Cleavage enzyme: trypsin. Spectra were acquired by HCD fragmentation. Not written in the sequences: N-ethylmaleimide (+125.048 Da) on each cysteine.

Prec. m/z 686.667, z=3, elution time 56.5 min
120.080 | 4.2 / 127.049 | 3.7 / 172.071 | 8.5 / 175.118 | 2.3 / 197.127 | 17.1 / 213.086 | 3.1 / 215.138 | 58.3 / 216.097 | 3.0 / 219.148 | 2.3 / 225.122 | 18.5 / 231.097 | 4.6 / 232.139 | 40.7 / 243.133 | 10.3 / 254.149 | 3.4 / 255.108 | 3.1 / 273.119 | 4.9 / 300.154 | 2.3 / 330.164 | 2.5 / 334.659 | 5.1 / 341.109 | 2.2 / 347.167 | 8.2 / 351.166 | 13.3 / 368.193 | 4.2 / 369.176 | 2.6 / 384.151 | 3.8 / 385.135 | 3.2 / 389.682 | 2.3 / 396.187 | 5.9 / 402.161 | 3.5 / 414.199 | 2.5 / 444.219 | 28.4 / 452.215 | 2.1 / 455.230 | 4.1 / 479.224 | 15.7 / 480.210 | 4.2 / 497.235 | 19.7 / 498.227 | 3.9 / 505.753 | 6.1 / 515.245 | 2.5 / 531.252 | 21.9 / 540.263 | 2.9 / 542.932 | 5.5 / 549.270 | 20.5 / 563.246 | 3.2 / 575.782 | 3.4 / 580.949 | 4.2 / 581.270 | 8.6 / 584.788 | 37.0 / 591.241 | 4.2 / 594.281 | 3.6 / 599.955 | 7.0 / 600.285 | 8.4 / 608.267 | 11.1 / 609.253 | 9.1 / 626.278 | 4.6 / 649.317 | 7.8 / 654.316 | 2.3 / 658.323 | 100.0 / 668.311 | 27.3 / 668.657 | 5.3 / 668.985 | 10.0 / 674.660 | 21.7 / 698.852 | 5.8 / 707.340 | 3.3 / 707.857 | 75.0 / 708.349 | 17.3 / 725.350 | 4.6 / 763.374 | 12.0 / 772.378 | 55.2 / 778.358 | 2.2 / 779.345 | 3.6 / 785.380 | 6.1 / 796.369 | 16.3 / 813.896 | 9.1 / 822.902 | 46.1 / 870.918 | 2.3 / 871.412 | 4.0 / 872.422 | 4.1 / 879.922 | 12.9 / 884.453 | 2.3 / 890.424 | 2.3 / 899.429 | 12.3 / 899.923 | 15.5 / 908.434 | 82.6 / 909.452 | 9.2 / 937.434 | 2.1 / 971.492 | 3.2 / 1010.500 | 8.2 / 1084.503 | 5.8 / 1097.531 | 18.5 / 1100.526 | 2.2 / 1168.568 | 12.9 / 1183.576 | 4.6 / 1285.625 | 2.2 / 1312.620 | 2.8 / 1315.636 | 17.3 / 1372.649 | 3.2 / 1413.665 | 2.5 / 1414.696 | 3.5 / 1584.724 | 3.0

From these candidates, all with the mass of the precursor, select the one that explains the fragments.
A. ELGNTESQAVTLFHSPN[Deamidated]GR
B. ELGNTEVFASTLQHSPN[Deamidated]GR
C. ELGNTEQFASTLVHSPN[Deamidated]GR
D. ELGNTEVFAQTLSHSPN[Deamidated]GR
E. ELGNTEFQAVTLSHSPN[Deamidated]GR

Best fit: B

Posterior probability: 99%
Fragment matches: 120.080 -> F immonium, 172.071 -> int(GN), 175.118 -> y1, 213.086 -> int(PN[Deamidated]), 215.138 -> a2, 216.097 -> int(NT), 225.122 -> b2-18, 231.097 -> int(TE), 232.139 -> y2, 243.133 -> b2, 255.108 -> int(GNT-18), 273.119 -> int(GNT), 300.154 -> b3, 330.164 -> int(TEV), 334.659 -> y6^2, 347.167 -> y3, 389.682 -> y7-18^2, 396.187 -> b4-18, 402.161 -> int(GNTE), 414.199 -> b4, 444.219 -> y4, 455.230 -> y8^2, 497.235 -> b5-18, 505.753 -> y9^2, 515.245 -> b5, 531.252 -> y5, 540.263 -> y10-18^2, 549.270 -> y10^2, 575.782 -> y11-18^2, 584.788 -> y11^2, 626.278 -> b6-18, 649.317 -> y12-18^2, 658.323 -> y12^2, 668.311 -> y6, 698.852 -> y13-18^2, 707.857 -> y13^2, 725.350 -> b7-18, 763.374 -> y14-18^2, 772.378 -> y14^2, 778.358 -> y7-18, 779.345 -> y7-17, 796.369 -> y7, 813.896 -> y15-18^2, 822.902 -> y15^2, 870.918 -> y16-18^2, 871.412 -> y16-17^2, 872.422 -> b8-18, 879.922 -> y16^2, 890.424 -> b8, 899.429 -> y17-18^2, 899.923 -> y17-17^2, 908.434 -> y17^2, 909.452 -> y8, 1010.500 -> y9, 1097.531 -> y10, 1168.568 -> y11, 1315.636 -> y12, 1414.696 -> y13